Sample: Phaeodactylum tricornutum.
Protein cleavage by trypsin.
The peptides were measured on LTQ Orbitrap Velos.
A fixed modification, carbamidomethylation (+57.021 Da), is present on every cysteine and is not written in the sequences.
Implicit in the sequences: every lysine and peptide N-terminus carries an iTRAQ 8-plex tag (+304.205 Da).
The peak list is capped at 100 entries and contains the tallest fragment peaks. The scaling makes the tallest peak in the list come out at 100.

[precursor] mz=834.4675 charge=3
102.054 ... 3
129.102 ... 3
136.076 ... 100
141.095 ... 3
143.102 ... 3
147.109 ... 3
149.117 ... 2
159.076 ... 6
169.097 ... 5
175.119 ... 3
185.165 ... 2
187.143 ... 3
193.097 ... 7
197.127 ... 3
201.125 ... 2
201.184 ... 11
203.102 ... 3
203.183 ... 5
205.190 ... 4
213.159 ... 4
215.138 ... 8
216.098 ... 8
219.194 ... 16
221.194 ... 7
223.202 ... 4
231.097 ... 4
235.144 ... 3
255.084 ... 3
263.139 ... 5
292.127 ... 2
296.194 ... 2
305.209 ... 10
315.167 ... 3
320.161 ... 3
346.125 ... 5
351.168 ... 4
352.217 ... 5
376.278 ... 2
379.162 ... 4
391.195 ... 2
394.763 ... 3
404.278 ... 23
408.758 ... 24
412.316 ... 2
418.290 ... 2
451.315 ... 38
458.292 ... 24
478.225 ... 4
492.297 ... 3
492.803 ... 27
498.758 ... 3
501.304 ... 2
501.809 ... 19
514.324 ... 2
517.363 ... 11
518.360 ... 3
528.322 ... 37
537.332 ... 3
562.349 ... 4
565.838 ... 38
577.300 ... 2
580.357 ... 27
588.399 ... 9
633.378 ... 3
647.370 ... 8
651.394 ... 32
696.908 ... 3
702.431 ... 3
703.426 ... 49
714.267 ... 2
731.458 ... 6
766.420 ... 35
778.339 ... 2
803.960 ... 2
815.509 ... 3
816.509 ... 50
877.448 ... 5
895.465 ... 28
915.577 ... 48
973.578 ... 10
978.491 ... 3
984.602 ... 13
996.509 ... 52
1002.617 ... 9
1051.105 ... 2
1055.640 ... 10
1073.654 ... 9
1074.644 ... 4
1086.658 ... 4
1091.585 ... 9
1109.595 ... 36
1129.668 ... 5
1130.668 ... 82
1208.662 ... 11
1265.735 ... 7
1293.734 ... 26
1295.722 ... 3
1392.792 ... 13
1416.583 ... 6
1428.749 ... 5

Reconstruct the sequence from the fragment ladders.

The precursor has m/z 834.4675 and charge 3+, which gives a neutral mass of 2500.381 Da.

The y series is read from the C-terminus and starts from water plus a proton (19.018):
y1 451.315: +432.297 = K(+304.21)
y2 580.357: +129.042 = E
y3 651.394: +71.037 = A
y4 766.420: +115.026 = D
y5 895.465: +129.045 = E
y6 996.509: +101.044 = T
y7 1109.595: +113.086 = L/I
y8 1208.662: +99.067 = V
y10 1428.749: +220.087 = possibly G + Y (order not shown)
From the last y ion to the intact peptide (MH+): 1072.64 = a gap (residues unknown)

b series, read from the N-terminus, starting from a proton (1.007):
b1 404.278: +403.271 = V with the terminal +304.21
b2 517.363: +113.085 = L/I
b3 588.399: +71.036 = A
b4 703.426: +115.027 = D
b5 816.509: +113.083 = L/I
b6 915.577: +99.068 = V
b7 1002.617: +87.040 = S
b8 1073.654: +71.037 = A
b9 1130.668: +57.014 = G
b10 1293.734: +163.066 = Y
b11 1392.792: +99.058 = V

The peptide comes out as VLADIVSAGYVLTEDAEK, calculated mass 2500.389 Da. The ladders do not distinguish L from I.

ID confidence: 99%
Fragment assignments: 102.05 = imm. E; 136.08 = imm. Y; 159.08 = int SA; 185.17 = int IV-CO; 187.14 = int LT-CO; 197.13 = int LT-H2O; 203.10 = int TE-CO; 213.16 = int IV; 215.14 = int LT; 216.10 = int SAG; 231.10 = int TE; 235.14 = int YV-CO; 263.14 = int YV; 292.13 = int AGY; 305.21 = cleaved tag; 315.17 = int VSAG; 320.16 = int GYV; 346.13 = int TED; 379.16 = int SAGY; 391.20 = int AGYV; 404.28 = b(1); 451.32 = y(1); 498.76 = y(6)++; 517.36 = b(2); 562.35 = y(2)-H2O; 580.36 = y(2); 588.40 = b(3); 633.38 = y(3)-H2O; 651.39 = y(3); 703.43 = b(4); 766.42 = y(4); 816.51 = b(5); 877.45 = y(5)-H2O; 895.47 = y(5); 915.58 = b(6); 978.49 = y(6)-H2O; 984.60 = b(7)-H2O; 996.51 = y(6); 1002.62 = b(7); 1055.64 = b(8)-H2O; 1073.65 = b(8); 1091.59 = y(7)-H2O; 1109.60 = y(7); 1130.67 = b(9); 1208.66 = y(8); 1265.74 = a(10); 1293.73 = b(10); 1392.79 = b(11); 1428.75 = y(10)